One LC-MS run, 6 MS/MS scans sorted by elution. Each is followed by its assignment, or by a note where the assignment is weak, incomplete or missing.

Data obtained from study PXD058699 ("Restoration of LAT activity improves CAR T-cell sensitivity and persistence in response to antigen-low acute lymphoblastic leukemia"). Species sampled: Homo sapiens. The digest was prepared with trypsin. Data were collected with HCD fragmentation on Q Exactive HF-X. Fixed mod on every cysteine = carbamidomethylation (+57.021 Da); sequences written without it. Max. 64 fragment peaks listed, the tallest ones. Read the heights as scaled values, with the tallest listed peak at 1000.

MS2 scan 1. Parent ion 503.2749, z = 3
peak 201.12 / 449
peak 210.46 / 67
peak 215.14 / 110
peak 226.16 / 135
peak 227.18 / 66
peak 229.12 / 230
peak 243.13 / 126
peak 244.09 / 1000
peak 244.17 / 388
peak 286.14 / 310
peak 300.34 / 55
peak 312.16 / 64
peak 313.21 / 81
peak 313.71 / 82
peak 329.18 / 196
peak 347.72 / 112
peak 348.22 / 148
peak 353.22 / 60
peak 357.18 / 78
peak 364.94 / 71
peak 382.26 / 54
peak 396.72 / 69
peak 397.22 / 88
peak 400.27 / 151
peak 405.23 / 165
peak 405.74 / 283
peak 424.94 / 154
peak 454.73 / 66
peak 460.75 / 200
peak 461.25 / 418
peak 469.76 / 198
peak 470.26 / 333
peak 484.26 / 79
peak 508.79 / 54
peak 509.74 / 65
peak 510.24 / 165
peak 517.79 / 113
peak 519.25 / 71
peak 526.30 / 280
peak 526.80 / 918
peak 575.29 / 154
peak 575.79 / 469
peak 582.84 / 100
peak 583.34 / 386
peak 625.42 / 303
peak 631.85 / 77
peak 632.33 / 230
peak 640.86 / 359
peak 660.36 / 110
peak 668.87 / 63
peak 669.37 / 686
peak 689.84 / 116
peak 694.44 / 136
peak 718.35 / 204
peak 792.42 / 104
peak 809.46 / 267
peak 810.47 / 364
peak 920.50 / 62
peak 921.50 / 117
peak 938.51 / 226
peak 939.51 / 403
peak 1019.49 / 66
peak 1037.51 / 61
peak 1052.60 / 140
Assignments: none
Match: unassigned
Observed mass: 1506.803 Da

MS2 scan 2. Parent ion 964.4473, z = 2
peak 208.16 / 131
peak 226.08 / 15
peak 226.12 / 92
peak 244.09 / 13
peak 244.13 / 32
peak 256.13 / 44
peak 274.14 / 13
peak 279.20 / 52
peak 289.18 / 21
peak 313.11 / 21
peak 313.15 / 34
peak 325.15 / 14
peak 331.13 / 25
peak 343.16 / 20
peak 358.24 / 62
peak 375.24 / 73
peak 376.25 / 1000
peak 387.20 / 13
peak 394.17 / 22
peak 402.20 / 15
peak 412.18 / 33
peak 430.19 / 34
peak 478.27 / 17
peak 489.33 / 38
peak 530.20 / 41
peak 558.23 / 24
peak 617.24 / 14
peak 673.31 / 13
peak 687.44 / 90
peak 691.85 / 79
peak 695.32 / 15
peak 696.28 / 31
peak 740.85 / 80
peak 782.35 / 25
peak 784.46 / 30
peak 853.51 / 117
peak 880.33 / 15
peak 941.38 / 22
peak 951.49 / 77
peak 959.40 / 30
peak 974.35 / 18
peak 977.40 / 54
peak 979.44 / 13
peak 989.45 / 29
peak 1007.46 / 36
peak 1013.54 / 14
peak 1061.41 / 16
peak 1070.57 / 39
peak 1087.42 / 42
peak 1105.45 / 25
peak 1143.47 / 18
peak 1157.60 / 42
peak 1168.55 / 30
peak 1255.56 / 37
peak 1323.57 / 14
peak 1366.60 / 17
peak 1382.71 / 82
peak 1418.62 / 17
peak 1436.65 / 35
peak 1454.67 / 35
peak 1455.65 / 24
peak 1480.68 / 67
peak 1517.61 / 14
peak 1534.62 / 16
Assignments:
208.16 → y(2)
279.20 → y(3)
376.25 → y(4)
489.33 → y(5)
687.44 → y(7)
951.49 → y(9)
1168.55 → y(11)
1255.56 → y(12)
1480.68 → y(14)
740.85 → y(14)(2+)
274.14 → b(3)
673.31 → b(7)
977.40 → b(10)
358.24 → y(4)-H2O
853.51 → y(9)-H3PO4
1013.54 → y(10)-H3PO4
1070.57 → y(11)-H3PO4
1157.60 → y(12)-H3PO4
1366.60 → y(13)-NH3
1382.71 → y(14)-H3PO4
691.85 → y(14)-H3PO4(2+)
256.13 → b(3)-H2O
343.16 → b(4)-H2O
430.19 → b(5)-H2O
959.40 → b(10)-H2O
1143.47 → b(12)-H3PO4
1454.67 → b(15)-H3PO4
1534.62 → b(15)-H2O
226.12 → PQ internal
313.15 → SPQ internal
530.20 → PQSGC internal
Match: VSSSSPQSGCPS(+79.97)PTIPAGK(+4.03)
Confidence: almost certain
PTMs: phosphorylation on S12 and a SILAC label on K19
Monoisotopic mass: 1926.8696 Da
Observed mass: 1926.880 Da

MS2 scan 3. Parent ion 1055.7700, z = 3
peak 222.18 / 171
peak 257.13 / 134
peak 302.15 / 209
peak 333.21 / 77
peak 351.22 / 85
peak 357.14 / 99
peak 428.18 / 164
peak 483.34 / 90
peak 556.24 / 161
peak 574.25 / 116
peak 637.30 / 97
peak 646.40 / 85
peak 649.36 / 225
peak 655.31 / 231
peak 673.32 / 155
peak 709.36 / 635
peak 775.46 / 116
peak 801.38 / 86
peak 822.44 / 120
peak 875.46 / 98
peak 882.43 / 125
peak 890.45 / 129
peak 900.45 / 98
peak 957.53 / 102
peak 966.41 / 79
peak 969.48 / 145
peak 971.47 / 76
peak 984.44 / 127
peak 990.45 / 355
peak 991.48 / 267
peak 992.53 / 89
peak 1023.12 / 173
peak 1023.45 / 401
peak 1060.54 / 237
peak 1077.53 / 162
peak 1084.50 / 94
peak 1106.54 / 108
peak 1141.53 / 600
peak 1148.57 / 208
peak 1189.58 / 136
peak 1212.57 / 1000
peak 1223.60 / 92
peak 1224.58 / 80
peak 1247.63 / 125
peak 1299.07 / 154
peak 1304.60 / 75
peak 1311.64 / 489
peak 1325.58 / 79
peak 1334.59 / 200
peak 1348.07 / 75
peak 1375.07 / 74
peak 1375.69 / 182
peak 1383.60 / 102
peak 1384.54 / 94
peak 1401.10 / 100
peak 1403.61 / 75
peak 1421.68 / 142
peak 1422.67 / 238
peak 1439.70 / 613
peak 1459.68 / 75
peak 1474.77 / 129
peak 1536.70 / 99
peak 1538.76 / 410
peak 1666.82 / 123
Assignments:
222.18 → y(2)
351.22 → y(3)
483.34 → y(4)
646.40 → y(5)
1106.54 → y(9)
302.15 → b(3)
649.36 → b(7)
875.46 → b(9)
1060.54 → b(11)
1223.60 → b(12)
333.21 → y(3)-H2O
1189.58 → y(10)-H3PO4
1304.60 → y(11)-H3PO4
1348.07 → y(23)-H3PO4(2+)
1383.60 → y(24)-H3PO4(2+)
1536.70 → b(15)-H3PO4
1023.12 → parent-H3PO4(3+)
1023.45 → parent-H3PO4(3+) 13C
Match: GLMAGGR(+6.02)PEGQYS(+79.97)EDEDT(+79.97)DTDEYK(+4.03)EAK(+4.03)
Confidence: highly likely
Other candidates: GLMAGGR(+6.02)PEGQYS(+79.97)EDEDTDT(+79.97)DEYK(+4.03)EAK(+4.03) (less likely)
PTMs: a heavy SILAC label on R7, phosphorylation on S13, phosphorylation on T18, a SILAC label on K24 and a SILAC label on K27
Monoisotopic mass: 3164.2754 Da
Observed mass: 3164.288 Da

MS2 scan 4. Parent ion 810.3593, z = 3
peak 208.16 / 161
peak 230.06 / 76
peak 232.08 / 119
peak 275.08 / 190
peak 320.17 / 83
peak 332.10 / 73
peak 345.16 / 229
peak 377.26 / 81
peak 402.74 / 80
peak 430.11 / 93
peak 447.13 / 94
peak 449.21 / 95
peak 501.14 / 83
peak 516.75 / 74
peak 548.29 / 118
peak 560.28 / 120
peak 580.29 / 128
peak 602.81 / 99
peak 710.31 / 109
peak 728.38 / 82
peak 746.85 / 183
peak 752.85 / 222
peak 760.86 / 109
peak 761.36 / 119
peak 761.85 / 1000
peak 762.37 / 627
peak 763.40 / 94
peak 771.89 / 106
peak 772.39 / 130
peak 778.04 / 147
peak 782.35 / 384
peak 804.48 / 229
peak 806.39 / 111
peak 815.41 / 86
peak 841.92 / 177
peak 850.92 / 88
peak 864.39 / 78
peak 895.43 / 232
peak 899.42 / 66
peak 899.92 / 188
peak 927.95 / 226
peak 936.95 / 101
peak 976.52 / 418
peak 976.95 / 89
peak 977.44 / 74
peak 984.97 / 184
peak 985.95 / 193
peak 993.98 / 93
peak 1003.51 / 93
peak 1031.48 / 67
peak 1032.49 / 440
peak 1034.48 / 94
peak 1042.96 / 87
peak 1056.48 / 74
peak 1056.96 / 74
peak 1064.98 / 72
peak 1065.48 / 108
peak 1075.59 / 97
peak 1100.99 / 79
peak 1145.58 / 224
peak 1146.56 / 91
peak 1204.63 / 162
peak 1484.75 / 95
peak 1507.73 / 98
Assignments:
208.16 → y(2)
580.29 → y(5)
782.35 → y(7)
895.43 → y(8)
1032.49 → y(9)
516.75 → y(9)(2+)
1145.58 → y(10)
864.39 → y(15)(2+)
899.92 → y(16)(2+)
1042.96 → y(19)(2+)
345.16 → b(3)
728.38 → y(13)-H3PO4(2+)
771.89 → y(14)-H3PO4(2+)
815.41 → y(15)-H3PO4(2+)
850.92 → y(16)-H3PO4(2+)
936.95 → y(18)-H3PO4(2+)
993.98 → y(19)-H3PO4(2+)
332.10 → CNG internal
447.13 → CNGD internal
772.39 → y(14)-H3PO4(2+) 13C
Match: IACNGDASSS(+79.97)QIIHISDENEGK(+4.03)
Confidence: highly likely
Other candidates: IACNGDASS(+79.97)SQIIHISDENEGK(+4.03) (less likely)
PTMs: phosphorylation on S10 and a SILAC label on K22
Monoisotopic mass: 2428.0516 Da
Observed mass: 2428.056 Da

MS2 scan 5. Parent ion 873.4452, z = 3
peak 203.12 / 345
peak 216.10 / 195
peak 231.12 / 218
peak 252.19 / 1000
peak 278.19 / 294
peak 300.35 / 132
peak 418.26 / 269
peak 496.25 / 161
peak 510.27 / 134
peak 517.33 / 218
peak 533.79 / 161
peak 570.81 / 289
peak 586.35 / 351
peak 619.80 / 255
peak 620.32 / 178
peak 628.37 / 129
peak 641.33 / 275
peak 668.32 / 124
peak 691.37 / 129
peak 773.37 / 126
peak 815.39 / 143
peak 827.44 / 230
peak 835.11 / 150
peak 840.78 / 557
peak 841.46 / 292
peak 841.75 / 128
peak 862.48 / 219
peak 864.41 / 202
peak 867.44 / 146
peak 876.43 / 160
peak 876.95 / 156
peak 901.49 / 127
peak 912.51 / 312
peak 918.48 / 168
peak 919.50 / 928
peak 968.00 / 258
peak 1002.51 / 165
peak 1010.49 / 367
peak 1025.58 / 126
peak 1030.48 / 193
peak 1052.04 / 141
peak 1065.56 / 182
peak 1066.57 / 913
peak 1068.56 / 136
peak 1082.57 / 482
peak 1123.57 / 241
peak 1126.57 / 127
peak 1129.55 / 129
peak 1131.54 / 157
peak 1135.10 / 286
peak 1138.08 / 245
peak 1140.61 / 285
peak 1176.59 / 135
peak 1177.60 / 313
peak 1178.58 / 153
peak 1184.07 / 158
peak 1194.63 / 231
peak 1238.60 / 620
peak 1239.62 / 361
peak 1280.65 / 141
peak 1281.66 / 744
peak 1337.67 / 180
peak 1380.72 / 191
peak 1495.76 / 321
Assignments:
252.19 → y(2)
496.25 → y(4)
628.37 → y(5)
862.48 → y(7)
919.50 → y(8)
1066.57 → y(9)
533.79 → y(9)(2+)
1194.63 → y(10)
1281.66 → y(11)
641.33 → y(11)(2+)
1380.72 → y(12)
1495.76 → y(13)
968.00 → y(17)(2+)
418.26 → b(4)
517.33 → b(5)
1010.49 → b(9)
1123.57 → b(10)
1238.60 → b(11)
619.80 → b(11)(2+)
1337.67 → b(12)
1126.57 → b(20)(2+)
1184.07 → b(21)(2+)
901.49 → y(8)-H2O
1177.60 → y(10)-NH3
1002.51 → y(18)-H3PO4(2+)
1052.04 → y(19)-H3PO4(2+)
1138.08 → y(21)-H3PO4(2+)
586.35 → b(6)-H3PO4
864.41 → b(8)-H2O
912.51 → b(9)-H3PO4
1025.58 → b(10)-H3PO4
1140.61 → b(11)-H3PO4
570.81 → b(11)-H3PO4(2+)
1135.10 → b(21)-H3PO4(2+)
840.78 → parent-H3PO4(3+)
867.44 → parent-H2O(3+)
216.10 → SQ internal
Match: K(+4.03)LGDVS(+79.97)PTQIDVSQFGSFK(+4.03)EDTK(+4.03)
Confidence: almost certain
PTMs: a SILAC label on K1, phosphorylation on S6, a SILAC label on K19 and a SILAC label on K23
Monoisotopic mass: 2617.3066 Da
Observed mass: 2617.314 Da

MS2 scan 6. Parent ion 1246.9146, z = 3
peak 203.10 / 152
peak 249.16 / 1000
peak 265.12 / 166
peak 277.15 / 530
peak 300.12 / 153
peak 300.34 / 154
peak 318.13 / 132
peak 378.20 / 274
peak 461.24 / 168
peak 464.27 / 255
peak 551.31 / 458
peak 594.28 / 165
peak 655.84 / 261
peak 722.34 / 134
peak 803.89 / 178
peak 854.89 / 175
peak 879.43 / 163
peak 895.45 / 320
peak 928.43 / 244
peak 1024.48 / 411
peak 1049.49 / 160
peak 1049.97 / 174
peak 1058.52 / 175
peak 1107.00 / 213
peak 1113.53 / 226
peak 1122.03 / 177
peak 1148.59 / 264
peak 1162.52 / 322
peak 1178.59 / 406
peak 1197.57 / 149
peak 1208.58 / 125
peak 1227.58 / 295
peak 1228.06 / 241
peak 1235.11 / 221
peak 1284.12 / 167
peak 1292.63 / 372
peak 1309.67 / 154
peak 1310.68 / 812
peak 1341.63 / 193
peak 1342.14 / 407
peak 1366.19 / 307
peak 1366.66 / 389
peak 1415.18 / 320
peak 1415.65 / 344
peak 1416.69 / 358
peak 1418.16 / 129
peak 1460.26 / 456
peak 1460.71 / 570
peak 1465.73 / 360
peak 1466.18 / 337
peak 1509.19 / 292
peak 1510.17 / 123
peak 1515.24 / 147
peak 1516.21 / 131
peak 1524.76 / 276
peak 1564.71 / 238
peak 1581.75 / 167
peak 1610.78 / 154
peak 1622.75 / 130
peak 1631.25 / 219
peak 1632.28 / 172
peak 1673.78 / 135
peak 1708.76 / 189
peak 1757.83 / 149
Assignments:
464.27 → y(3)
551.31 → y(4)
895.45 → y(7)
1024.48 → y(8)
1310.68 → y(11)
655.84 → y(11)(2+)
1708.76 → y(15)
854.89 → y(15)(2+)
928.43 → y(16)(2+)
1049.49 → y(18)(2+)
1107.00 → y(19)(2+)
1227.58 → y(21)(2+)
1284.12 → y(22)(2+)
1341.63 → y(23)(2+)
1415.18 → y(24)(2+)
1509.19 → y(26)(2+)
277.15 → b(2)
378.20 → b(3)
594.28 → b(5)
722.34 → b(6)
1610.78 → y(15)-H3PO4
1757.83 → y(16)-H3PO4
879.43 → y(16)-H3PO4(2+)
1122.03 → y(20)-H3PO4(2+)
1162.52 → y(20)-NH3(2+)
1178.59 → y(21)-H3PO4(2+)
1235.11 → y(22)-H3PO4(2+)
1292.63 → y(23)-H3PO4(2+)
1366.19 → y(24)-H3PO4(2+)
1416.69 → y(25)-H3PO4(2+)
1564.71 → y(27)-NH3(2+)
1581.75 → y(28)-H3PO4(2+)
1632.28 → y(29)-H3PO4(2+)
461.24 → b(4)-H2O
249.16 → a(2)
203.10 → TT internal
265.12 → YT internal
300.12 → TTD-H2O internal
318.13 → TTD internal
1342.14 → y(23)(2+) 13C
Match: LYTTDQSTFDILQDLEFSSGS(+79.97)PGK(+4.03)ETNESPWR(+6.02)
Confidence: more likely than not
Other candidates: LYTTDQSTFDILQDLEFSS(+79.97)GSPGK(+4.03)ETNESPWR(+6.02) (less likely); LYTTDQSTFDILQDLEFS(+79.97)SGSPGK(+4.03)ETNESPWR(+6.02) (less likely)
Observed mass: 3737.722 Da